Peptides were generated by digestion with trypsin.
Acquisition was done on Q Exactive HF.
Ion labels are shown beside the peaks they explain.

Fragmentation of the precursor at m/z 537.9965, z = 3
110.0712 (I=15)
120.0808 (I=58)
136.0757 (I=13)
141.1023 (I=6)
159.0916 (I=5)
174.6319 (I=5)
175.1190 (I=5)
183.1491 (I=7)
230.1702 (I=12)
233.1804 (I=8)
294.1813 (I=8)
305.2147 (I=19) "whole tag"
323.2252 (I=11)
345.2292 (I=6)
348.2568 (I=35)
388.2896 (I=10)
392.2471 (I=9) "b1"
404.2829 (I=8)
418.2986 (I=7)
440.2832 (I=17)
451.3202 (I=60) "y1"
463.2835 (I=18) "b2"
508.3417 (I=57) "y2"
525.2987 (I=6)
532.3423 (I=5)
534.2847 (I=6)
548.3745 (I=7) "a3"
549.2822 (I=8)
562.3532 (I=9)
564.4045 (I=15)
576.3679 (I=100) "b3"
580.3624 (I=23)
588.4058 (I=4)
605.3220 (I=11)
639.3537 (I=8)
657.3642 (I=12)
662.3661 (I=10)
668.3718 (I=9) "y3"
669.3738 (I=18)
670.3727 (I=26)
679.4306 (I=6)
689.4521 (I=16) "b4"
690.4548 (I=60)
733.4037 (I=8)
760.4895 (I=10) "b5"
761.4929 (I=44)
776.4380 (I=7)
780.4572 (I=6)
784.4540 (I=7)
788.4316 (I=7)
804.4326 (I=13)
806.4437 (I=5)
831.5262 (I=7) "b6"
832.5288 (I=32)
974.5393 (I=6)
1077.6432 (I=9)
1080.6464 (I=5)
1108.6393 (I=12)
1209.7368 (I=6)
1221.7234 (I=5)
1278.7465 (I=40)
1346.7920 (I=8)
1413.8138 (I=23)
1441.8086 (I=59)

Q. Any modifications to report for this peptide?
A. Yes, it bears a TMTpro tag on the N-terminus, carbamidomethylation on C8 and a TMTpro tag on K10.

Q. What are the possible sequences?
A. [+304.2071]-SALIAALC[+57.0215]GK[+304.2071] [0.99]